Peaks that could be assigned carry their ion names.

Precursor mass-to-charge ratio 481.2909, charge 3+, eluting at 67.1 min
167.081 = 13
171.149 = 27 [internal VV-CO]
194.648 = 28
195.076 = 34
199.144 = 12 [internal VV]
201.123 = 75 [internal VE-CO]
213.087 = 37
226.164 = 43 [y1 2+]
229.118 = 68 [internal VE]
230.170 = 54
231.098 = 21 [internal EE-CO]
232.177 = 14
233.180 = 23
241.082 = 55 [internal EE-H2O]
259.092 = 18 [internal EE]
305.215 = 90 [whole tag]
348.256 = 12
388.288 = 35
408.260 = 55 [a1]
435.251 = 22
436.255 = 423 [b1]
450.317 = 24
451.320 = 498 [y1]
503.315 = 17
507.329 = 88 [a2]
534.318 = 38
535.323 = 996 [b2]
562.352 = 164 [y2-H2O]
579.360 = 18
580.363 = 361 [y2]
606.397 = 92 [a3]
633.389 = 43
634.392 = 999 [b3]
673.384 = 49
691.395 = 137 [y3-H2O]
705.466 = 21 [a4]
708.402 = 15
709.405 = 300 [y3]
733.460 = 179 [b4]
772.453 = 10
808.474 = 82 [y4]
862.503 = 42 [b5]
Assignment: [+304.2071]-MVVVEEK[+304.2071]
Estimated confidence: confident, 99%
Modified residues: a TMTpro tag on the N-terminus and a TMTpro tag on K7 | Mass error: +0.1 ppm | Explained intensity: 91% | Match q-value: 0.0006 | Protein: Sodium-coupled neutral amino acid transporter 3 (Slc38a3, Q9JHZ9) | Location: 255-261 | Precursor neutral mass: 1440.851 Da | Order taken from the database: none

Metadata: Sample from Rattus norvegicus. The sample: material: hippocampus; time: young adult (8 weeks old at start); tmt mix: ethanol gavage and water gavage rats; fraction: 3. For digestion, trypsin was used. Data acquired on Q Exactive HF.